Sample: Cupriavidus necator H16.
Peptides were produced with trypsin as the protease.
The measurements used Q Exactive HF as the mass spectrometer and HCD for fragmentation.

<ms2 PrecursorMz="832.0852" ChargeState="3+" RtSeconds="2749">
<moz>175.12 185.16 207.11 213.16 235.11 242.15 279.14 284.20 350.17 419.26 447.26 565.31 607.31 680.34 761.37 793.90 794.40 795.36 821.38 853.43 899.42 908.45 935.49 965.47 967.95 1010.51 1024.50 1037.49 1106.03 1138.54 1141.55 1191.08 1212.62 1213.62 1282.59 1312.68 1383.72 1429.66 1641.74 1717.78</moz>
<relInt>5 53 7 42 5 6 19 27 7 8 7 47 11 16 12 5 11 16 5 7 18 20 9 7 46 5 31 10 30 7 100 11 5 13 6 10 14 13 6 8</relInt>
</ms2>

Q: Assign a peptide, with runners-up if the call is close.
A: IVAYLHRPDFGSTELDDLRNY, probability 0.99

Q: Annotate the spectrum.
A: 185.16 is a2, 207.11 is internal-AY-CO, 213.16 is b2, 235.11 is internal-AY, 284.20 is b3, 419.26 is a4, 447.26 is b4, 565.31 is y4, 680.34 is y5, 761.37 is y19+++, 793.90 is b14++, 795.36 is y6, 821.38 is y14++, 899.42 is y15++, 908.45 is y7, 965.47 is b17++, 967.95 is y16++, 1024.50 is y17++, 1037.49 is y8, 1106.03 is y18++, 1138.54 is y9, 1141.55 is y19++, 1191.08 is y20++, 1282.59 is y11, 1429.66 is y12, 1641.74 is y14